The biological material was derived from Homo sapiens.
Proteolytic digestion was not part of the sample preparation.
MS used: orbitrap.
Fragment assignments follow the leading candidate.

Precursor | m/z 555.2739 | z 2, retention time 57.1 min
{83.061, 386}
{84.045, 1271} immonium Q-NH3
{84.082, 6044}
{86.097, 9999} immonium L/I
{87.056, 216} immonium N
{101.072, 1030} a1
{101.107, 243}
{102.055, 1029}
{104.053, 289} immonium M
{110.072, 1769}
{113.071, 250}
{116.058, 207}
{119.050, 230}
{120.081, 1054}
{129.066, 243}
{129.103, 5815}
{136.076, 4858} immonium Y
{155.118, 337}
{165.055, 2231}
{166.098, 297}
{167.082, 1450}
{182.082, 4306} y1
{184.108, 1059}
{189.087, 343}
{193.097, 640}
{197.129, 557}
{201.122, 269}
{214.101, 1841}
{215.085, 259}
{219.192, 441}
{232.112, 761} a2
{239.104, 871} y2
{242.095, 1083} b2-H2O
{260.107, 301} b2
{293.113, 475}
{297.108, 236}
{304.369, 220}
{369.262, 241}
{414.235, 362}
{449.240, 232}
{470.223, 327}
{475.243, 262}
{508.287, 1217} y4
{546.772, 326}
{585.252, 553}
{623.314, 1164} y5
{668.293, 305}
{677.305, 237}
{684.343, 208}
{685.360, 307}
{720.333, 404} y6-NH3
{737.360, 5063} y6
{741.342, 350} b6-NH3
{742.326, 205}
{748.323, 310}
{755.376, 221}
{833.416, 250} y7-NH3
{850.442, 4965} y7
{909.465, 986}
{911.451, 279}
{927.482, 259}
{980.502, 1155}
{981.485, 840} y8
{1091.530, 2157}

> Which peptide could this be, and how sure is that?
QMINDRIGY, 99%

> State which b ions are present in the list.
b2.